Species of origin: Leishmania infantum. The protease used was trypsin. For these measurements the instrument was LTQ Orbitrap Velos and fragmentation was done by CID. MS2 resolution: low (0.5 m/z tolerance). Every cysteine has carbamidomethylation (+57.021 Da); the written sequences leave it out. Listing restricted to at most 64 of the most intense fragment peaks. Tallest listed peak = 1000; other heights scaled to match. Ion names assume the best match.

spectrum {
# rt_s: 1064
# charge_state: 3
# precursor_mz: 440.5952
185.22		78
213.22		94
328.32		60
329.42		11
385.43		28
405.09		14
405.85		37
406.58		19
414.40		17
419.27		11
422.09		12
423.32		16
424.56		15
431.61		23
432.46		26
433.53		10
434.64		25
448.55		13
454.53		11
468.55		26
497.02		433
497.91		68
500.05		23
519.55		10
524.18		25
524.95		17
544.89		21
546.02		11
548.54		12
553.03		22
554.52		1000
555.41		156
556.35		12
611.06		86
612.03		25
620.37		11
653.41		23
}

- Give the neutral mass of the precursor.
  Computed: 1318.764 Da. Method: (m/z − 1.00728) × 3.

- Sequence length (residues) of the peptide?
  It contains 12 residues.

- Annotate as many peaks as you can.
  385.43 -> y_3; 497.02 -> y_9^2+; 554.52 -> y_10^2+; 611.06 -> y_11^2+; 213.22 -> b_2; 328.32 -> b_3; 468.55 -> b_9^2+; 653.41 -> y_6-NH3; 185.22 -> a_2

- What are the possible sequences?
  1) VLDPKPEGVPLR: 99%

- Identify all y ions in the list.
  y3, y9, y10 and y11.

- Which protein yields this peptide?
  Putative calpain-like cysteine peptidase (LINJ_27_0500, A4I2N5), residues 2001 to 2012; number of other genes with the same peptide: 2.

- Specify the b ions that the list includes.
  b2, b3 and b9.

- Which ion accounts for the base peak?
  That peak, m/z 554.52, is y_10^2+: the last 10 residues (DPKPEGVPLR), charge 2+.